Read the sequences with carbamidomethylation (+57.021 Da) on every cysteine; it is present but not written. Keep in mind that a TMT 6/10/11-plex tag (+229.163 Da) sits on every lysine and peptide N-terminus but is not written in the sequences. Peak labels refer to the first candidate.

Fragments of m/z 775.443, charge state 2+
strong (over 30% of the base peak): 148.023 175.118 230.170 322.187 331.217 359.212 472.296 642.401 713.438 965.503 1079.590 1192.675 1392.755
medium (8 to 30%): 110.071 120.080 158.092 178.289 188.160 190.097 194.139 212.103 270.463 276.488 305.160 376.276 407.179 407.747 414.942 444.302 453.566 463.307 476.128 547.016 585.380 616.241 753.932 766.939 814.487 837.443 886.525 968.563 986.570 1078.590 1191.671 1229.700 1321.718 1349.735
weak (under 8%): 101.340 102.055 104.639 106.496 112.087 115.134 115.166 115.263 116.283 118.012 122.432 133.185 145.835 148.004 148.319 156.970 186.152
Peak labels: 175.118 = y1; 322.187 = y2; 837.443 = y7; 965.503 = y9; 1078.590 = y10; 1191.671 = y11; 359.212 = b1; 472.296 = b2; 585.380 = b3; 642.401 = b4; 713.438 = b5; 814.487 = b6; 986.570 = b8; 158.092 = y1-NH3; 305.160 = y2-NH3; 968.563 = b8-H2O; 331.217 = a1; 444.302 = a2; 102.055 = imm(E); 112.087 = imm(R-NH3); 120.080 = imm(F); 230.170 = whole tag
Leading candidate: EILGATATLEFR (high)
Calculated monoisotopic mass: 1548.8714 Da
Explained intensity: 57%
Neutral mass: 1548.871 Da

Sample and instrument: The peptides result from digestion with trypsin. Spectra were acquired on Orbitrap Fusion Lumos.